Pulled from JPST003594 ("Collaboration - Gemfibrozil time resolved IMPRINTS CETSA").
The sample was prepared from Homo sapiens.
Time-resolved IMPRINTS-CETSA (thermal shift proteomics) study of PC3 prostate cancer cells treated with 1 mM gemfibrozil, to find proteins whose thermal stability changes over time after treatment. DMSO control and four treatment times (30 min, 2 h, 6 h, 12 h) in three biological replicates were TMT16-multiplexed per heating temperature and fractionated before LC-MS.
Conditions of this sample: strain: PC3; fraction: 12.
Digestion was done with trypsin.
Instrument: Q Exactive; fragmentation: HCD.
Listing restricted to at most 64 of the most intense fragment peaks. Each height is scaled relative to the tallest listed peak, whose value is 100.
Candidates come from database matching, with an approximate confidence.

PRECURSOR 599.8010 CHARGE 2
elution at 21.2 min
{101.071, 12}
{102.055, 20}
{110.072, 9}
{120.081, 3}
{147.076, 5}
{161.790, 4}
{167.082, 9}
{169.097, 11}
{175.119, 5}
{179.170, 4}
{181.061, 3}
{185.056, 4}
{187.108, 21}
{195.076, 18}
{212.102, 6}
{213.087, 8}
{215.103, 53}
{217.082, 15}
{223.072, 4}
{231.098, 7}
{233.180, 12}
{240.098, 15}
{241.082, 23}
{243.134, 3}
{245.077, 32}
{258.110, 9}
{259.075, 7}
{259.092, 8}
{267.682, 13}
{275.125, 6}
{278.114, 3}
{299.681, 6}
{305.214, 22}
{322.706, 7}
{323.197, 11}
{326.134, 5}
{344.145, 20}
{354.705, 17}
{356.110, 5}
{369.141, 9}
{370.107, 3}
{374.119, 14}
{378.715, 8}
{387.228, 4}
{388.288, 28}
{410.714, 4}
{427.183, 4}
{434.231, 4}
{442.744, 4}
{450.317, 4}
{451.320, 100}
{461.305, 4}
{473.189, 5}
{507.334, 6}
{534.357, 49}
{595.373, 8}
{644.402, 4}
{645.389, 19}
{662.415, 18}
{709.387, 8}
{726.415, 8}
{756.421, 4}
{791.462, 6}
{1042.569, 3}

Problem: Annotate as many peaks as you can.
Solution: y1 (451.320); y3 (726.415); b2 (215.103); b3 (344.145); b4 (473.189); y2-CH4SO (534.357); y3-CH4SO (662.415); y3-NH3 (709.387); y4-CH4SO (791.462); b3-H2O (326.134); a2 (187.108); internal DEE-H2O (356.110); internal DEE (374.119); imm Q (101.071); imm E (102.055); whole tag (305.214)

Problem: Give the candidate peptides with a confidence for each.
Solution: VDEEQM[+15.9949]K[+304.2071] - high

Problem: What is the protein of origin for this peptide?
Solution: X-ray repair cross-complementing protein 5 (XRCC5, P13010), residues 326 to 332.

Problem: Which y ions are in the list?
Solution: y1 and y3.

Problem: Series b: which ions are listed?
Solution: b2, b3 and b4.

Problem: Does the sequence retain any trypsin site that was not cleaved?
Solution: Missed sites: 0.